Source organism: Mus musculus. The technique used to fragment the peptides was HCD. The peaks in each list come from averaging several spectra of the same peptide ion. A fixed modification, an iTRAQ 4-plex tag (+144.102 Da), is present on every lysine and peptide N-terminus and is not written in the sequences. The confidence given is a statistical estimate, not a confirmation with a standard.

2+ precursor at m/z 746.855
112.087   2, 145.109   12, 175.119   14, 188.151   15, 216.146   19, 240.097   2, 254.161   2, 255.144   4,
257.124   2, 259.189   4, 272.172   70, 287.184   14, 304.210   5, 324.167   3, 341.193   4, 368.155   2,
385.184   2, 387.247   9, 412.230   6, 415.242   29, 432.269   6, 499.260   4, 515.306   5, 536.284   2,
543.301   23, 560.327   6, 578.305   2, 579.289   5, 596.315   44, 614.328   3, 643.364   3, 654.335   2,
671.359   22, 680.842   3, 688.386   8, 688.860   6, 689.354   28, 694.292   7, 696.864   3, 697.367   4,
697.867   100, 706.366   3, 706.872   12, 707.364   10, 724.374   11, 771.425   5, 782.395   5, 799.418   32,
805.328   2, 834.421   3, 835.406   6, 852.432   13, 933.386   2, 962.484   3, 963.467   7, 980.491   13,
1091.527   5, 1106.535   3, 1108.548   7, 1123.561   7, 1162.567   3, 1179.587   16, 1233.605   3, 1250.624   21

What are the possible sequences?
AAQQQQPSAS(+79.97)PR
Est. probability: 99%
Not ruled out: none found

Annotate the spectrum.
mz,ion
112.09,imm(R-NH3)
145.11,cleaved tag
175.12,y1
188.15,a1
216.15,b1
254.16,y2-H2O
255.14,y2-NH3
257.12,int(QQ)
259.19,a2
272.17,y2
287.18,b2
341.19,y3-H3PO4
385.18,int(QQQ)
387.25,a3
412.23,y4-H3PO4
415.24,b3
499.26,y5-H3PO4
515.31,a4
543.30,b4
596.32,y6-H3PO4
643.36,a5
654.34,b5-NH3
671.36,b5
694.29,y6
697.87,parent-H3PO4²⁺
724.37,y7-H3PO4
771.43,a6
782.40,b6-NH3
799.42,b6
805.33,y7-NH3
852.43,y8-H3PO4
933.39,y8-NH3
980.49,y9-H3PO4
1108.55,y10-H3PO4
1123.56,b10-H3PO4
1179.59,y11-H3PO4

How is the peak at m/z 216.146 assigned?
m/z 216.146 is identified as b1, representing the first residue (A), charge 1+.

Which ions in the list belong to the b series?
b1, b2, b3, b4, b5 and b6.

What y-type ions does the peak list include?
y1, y2 and y6.